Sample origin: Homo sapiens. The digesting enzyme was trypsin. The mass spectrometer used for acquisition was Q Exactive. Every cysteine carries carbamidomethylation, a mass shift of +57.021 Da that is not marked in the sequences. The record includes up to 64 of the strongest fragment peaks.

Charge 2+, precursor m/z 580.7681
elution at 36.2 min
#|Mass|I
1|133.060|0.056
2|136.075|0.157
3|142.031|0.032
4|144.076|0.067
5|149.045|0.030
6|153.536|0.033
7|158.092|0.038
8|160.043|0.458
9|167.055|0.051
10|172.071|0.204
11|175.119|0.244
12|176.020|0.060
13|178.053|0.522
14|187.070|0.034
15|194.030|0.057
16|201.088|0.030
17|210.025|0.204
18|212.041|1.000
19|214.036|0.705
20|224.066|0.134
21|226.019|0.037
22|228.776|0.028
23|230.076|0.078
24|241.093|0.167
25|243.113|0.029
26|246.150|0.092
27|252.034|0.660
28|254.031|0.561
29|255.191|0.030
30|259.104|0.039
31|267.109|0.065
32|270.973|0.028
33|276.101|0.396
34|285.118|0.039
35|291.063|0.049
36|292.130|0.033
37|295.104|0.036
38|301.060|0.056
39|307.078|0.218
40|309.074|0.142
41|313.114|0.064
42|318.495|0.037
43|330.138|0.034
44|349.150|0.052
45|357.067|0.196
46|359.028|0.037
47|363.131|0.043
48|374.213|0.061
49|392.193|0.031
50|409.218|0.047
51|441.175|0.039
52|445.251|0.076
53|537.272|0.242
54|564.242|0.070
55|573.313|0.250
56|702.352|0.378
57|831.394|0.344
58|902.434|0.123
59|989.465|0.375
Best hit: (+43.01)-QSAEEQAQAR - favoured, 80%
Measured neutral mass: 1159.522 Da
Peaks accounted for:
175.119,y1
374.213,y3
445.251,y4
573.313,y5
702.352,y6
831.394,y7
902.434,y8
989.465,y9
172.071,b1
259.104,b2
330.138,b3
158.092,y1-NH3
241.093,b2-H2O
313.114,b3-NH3
441.175,b4-H2O
144.076,a1